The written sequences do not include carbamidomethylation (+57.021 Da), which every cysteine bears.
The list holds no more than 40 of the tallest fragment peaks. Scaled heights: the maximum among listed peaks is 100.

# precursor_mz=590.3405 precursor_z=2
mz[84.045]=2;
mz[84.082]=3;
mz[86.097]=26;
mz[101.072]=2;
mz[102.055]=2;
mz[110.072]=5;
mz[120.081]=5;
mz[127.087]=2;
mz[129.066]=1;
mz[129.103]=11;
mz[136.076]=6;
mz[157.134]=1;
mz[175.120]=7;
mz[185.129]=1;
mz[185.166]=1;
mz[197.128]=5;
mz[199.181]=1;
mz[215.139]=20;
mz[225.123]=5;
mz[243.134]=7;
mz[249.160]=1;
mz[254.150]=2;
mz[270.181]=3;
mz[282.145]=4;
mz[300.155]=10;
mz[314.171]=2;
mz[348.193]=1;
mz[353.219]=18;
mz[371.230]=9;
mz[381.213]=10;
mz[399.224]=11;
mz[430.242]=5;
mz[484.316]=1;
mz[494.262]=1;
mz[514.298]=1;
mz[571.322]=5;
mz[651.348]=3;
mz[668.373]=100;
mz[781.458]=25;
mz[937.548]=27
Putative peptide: EIGVIPGPLER, probability 99%
Modified residues: none | Formula: C53H90N14O16 | Calculated monoisotopic mass: 1178.6659 Da | Error: +0.4 ppm | Intensity explained: 79% | Backbone bonds with an ion: 7 of 10 | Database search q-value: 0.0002 | Species: Enterobacter cloacae | Precursor neutral mass: 1178.666 Da | Residues whose order the peaks leave open: E1-I2, P8-E10
Interpreted peaks: 175.12 y1 | 514.30 y4 | 571.32 y5 | 668.37 y6 | 781.46 y7 | 937.55 y9 | 243.13 b2 | 300.16 b3 | 399.22 b4 | 651.35 y6-NH3 | 225.12 b2-H2O | 282.15 b3-H2O | 381.21 b4-H2O | 102.06 a1 | 215.14 a2 | 371.23 a4 | 270.18 int(IGV) | 494.26 int(PGPLE) | 84.05 immonium E-H2O | 86.10 immonium L/I

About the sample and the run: Material from Enterobacter cloacae was analysed. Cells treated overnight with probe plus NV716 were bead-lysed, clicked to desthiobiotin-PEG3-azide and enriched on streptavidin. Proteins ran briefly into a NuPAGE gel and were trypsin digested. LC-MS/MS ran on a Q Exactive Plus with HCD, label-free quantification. The sample: strain: ATCC 23355; material: cell lysate; extract: streptavidin enrichment of click-labelled proteins. The proteins were cleaved with trypsin. Instrument of acquisition: Q Exactive Plus. Where isotope peaks gave a fragment's charge, it was converted to its singly charged m/z.